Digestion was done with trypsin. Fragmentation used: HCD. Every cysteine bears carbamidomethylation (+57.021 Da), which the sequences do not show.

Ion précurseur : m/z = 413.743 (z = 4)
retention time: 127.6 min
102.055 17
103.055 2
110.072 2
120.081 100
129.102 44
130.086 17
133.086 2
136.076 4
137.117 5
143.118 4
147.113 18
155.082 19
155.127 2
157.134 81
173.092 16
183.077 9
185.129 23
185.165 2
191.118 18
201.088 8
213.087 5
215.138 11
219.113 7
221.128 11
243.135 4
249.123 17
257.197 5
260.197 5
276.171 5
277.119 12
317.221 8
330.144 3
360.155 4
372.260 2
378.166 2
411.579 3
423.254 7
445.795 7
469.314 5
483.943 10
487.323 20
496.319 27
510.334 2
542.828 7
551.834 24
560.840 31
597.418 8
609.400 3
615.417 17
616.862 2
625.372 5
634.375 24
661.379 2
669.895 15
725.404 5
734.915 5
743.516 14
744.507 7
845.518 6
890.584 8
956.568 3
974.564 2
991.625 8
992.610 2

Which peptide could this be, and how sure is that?
ALEAFETFKKGLGLK
Confidence: 0.99
Next best: -

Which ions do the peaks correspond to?
F immonium 120.081
a2 157.134
y1-H2O 129.102
y10²⁺ 560.840
y9²⁺ 496.319
y11²⁺ 634.375
y10-H2O²⁺ 551.834
b2 185.129
y5 487.323
y1 147.113
internal-AF-CO 191.118
y1-NH3 130.086
E immonium 102.055
y6 615.417
internal-TF 249.123
internal-EA-CO 173.092
y12²⁺ 669.895
y7 743.516
internal-FE 277.119
internal-LE-CO 215.138
internal-TF-CO 221.128
internal-EA-H2O 183.077
y9 991.625
internal-EA 201.088
y3 317.221
y8 890.584
y8²⁺ 445.795
internal-AF 219.113
y11³⁺ 423.254
y2 260.197
y13-H2O²⁺ 725.404
y11-H2O²⁺ 625.372
internal-KK 257.197
internal-FK 276.171
internal-FET-H2O 360.155
internal-LE 243.135
y7²⁺ 372.260
y12-NH3²⁺ 661.379
internal-FET 378.166

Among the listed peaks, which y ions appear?
y1, y2, y3, y5, y6, y7, y8, y9, y10, y11 and y12.